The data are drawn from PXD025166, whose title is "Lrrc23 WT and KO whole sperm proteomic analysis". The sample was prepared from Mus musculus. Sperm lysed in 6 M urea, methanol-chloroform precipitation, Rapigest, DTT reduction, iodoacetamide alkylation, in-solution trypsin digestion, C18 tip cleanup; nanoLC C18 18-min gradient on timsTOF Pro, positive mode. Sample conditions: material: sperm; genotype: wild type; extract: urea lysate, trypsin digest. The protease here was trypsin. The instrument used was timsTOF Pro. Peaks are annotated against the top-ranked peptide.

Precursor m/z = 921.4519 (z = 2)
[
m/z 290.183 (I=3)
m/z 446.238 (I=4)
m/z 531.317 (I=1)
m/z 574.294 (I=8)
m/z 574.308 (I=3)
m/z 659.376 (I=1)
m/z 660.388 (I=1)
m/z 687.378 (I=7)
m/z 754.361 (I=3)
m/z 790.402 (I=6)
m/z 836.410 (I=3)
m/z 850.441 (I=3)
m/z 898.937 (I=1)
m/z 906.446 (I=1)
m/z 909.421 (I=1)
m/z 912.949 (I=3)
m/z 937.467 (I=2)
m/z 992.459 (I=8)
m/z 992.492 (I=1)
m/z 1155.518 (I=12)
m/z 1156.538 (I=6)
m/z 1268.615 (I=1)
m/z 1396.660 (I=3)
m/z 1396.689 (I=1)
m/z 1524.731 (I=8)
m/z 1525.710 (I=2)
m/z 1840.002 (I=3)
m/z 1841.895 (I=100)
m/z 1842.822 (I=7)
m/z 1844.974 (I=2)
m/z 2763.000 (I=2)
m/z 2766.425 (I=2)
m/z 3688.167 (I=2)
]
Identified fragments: a2 (290.183), b3 (446.238), y4 (531.317), b4 (574.294), b5 (687.378), y13-NH3^2 (754.361), y7 (790.402), b6 (850.441), precursor-NH3^2 (912.949), b7 (937.467), y9 (992.459), y10 (1155.518), y11 (1268.615), y12 (1396.660), y13 (1524.731), precursor (1841.895)
Putative IDs:
1. (cam)-LFQQIYSDGSDEVKR (prob. 0.75)
Neutral mass: 1840.889 Da